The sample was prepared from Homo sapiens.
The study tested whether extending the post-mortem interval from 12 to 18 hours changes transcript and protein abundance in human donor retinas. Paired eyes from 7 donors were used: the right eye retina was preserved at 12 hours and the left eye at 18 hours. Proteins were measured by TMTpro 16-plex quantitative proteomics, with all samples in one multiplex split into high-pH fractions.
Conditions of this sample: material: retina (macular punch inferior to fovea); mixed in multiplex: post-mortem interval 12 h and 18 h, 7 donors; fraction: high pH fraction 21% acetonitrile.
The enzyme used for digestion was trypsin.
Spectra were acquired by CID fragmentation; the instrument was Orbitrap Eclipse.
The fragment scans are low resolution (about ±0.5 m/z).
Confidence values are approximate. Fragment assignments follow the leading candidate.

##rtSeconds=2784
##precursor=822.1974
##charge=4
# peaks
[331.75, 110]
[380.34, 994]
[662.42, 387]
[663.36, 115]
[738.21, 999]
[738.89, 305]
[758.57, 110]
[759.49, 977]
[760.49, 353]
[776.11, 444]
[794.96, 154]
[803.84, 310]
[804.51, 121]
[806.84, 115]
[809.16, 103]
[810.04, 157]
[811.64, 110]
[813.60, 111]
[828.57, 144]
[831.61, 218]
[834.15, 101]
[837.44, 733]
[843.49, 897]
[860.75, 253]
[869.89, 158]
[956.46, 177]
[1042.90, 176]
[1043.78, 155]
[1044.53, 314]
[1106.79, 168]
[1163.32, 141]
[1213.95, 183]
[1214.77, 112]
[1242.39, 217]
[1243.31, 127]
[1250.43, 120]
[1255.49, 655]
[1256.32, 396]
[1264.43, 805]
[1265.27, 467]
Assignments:
mz,ion
662.42,y3
759.49,y4
380.34,y4++
860.75,y5
803.84,y13++
956.46,y25+++
1106.79,b19++
738.21,b19+++
1163.32,b20++
776.11,b20+++
1213.95,b21++
1264.43,b22++
1255.49,b22-H2O++
663.36,y3 isotope
760.49,y4 isotope
Candidate peptides:
  (tmtpro)-DGIARPEEGRPVVSGTGNDITTPPNK(tmtpro) [probable]
Mods: a TMTpro tag on the N-terminus and a TMTpro tag on K26
Chemical formula: C128[13C]14H235N37[15N]4O47
Monoisotopic mass: 3284.7610 Da
Mass error: -0.2 ppm
Bond coverage: 7 of 25
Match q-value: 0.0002
Protein: Isoform 3 of Microtubule-associated protein 4 (MAP4, P27816-3)
Organism: Homo sapiens
Measured neutral mass: 3284.760 Da
Order taken from the database: G2-V13, S14-D19, P24-K26